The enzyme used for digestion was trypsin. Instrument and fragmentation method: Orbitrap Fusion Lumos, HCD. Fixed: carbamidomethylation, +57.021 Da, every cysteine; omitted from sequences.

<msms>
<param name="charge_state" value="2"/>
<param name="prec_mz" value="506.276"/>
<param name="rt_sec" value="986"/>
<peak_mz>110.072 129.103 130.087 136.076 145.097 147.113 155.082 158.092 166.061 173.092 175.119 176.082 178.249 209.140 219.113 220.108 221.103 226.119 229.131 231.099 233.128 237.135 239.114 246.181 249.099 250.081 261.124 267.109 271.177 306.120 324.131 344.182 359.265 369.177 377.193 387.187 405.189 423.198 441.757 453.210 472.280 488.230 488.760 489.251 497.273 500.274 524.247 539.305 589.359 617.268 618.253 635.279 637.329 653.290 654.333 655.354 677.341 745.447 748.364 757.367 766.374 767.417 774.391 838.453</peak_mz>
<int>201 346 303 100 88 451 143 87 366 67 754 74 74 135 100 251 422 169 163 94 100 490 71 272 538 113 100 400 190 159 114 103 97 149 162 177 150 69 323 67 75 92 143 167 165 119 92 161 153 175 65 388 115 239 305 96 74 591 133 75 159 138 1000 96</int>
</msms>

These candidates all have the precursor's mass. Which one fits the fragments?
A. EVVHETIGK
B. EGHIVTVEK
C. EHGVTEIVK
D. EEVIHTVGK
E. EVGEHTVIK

Option C: EHGVTEIVK. The b and y ion matches total 3 for A, 5 for B, 12 for C, 2 for D and 4 for E.

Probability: 0.99
Fragment assignments: 147.113 (y1), 246.181 (y2), 359.265 (y3), 589.359 (y5), 745.447 (y7), 441.757 (y8++), 267.109 (b2), 324.131 (b3), 423.198 (b4), 524.247 (b5), 653.290 (b6), 766.374 (b7), 129.103 (y1-H2O), 130.087 (y1-NH3), 249.099 (b2-H2O), 306.120 (b3-H2O), 405.189 (b4-H2O), 635.279 (b6-H2O), 748.364 (b7-H2O), 239.114 (a2), 497.273 (precursor-H2O++), 344.182 (int. TEI), 387.187 (int. GVTE), 110.072 (imm H)
Probable co-eluting peptide: ATALDNLHR (2+), giving 173.092 (b2), 175.119 (y1), 539.305 (y4), 654.333 (y5), 767.417 (y6), 838.453 (y7)